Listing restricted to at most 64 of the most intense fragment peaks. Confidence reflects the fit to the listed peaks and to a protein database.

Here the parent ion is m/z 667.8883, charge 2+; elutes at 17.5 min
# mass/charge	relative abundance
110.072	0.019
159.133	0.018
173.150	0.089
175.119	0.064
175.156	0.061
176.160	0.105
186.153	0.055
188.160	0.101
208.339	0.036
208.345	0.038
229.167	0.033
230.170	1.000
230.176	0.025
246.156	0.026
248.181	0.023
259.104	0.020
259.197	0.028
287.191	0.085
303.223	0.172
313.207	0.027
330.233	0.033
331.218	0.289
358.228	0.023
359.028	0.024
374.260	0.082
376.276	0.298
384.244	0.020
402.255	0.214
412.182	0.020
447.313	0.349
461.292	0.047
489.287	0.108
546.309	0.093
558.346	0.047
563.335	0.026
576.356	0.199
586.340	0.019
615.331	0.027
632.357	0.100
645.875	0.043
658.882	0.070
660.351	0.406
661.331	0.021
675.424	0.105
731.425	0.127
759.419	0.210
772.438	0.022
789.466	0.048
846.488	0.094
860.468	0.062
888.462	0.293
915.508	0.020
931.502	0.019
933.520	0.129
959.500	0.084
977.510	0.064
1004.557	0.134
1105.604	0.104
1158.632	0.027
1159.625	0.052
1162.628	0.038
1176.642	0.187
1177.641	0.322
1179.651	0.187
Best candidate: (+229.16)-TASGNVEAK(+229.16) (almost certain, 99%)
Chemical formula: C51[13C]8H101N13[15N]2O19 | Calculated mass: 1333.7607 Da | Precursor error: +1.0 ppm | Explained intensity: 70% | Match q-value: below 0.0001 | Source protein: Metastasis-associated protein MTA3 (MTA3, Q9BTC8) | Precursor neutral mass: 1333.762 Da
Annotation:
| m/z | ion |
|---|---|
| 230.170 | cleaved tag |
| 259.104 | internal-SGN |
| 303.223 | a1+ |
| 331.218 | b1+ |
| 374.260 | a2+ |
| 376.276 | y1+ |
| 384.244 | b2-H2O+ |
| 402.255 | b2+ |
| 447.313 | y2+ |
| 461.292 | a3+ |
| 489.287 | b3+ |
| 546.309 | b4+ |
| 558.346 | y3-H2O+ |
| 576.356 | y3+ |
| 632.357 | a5+ |
| 658.882 | prec-H2O++ |
| 660.351 | b5+ |
| 675.424 | y4+ |
| 731.425 | a6+ |
| 759.419 | b6+ |
| 772.438 | y5-NH3+ |
| 789.466 | y5+ |
| 846.488 | y6+ |
| 860.468 | a7+ |
| 888.462 | b7+ |
| 915.508 | y7-H2O+ |
| 931.502 | a8+ |
| 933.520 | y7+ |
| 959.500 | b8+ |
| 1004.557 | y8+ |

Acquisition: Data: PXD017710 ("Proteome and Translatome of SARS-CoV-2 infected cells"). Organism(s): Homo sapiens. Recorded for this sample: run type: fraction series; material: cells; fraction: 3. Proteolysis was carried out with trypsin. Instrument: Q Exactive HF; fragmentation: HCD.